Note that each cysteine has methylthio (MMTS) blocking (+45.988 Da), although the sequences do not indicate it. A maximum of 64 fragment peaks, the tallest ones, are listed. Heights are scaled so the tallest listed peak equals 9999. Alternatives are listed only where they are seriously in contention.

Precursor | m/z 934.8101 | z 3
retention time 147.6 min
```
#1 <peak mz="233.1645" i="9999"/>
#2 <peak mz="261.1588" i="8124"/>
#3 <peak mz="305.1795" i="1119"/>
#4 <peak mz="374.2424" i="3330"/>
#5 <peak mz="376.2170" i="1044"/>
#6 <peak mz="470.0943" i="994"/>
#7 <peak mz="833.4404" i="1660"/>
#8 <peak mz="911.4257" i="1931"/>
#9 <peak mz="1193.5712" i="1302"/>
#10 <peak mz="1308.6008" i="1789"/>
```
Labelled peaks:
305.18,y3 +SAK
376.22,y4 +A
833.44,y8
1193.57,y11 +M[Oxidation]NV
1308.60,y12 +D
261.16,b2 +FI
374.24,b3 +L
233.16,a2
Hits: {"FILIGDVHEM[Oxidation]PILDM[Oxidation]NVNEITASAK": "90%"}
Modified residues: oxidation on M10 and oxidation on M15 | Chemical formula: C123H200N30O40S2 | Theoretical neutral mass: 2801.3980 Da | Error: +3.7 ppm | Share of listed intensity explained: 91% | Cleavages seen: 7 of 24 | Protein's organism: Saccharomyces cerevisiae | Measured neutral mass: 2801.408 Da

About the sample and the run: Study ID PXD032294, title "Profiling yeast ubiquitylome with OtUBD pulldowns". Organism of origin: Saccharomyces cerevisiae. Experimental condition: material: whole cell lysate, affinity pulldown eluate; medium: YPD; time: mid-exponential phase. The peptides result from digestion with trypsin. Instrument | Q Exactive.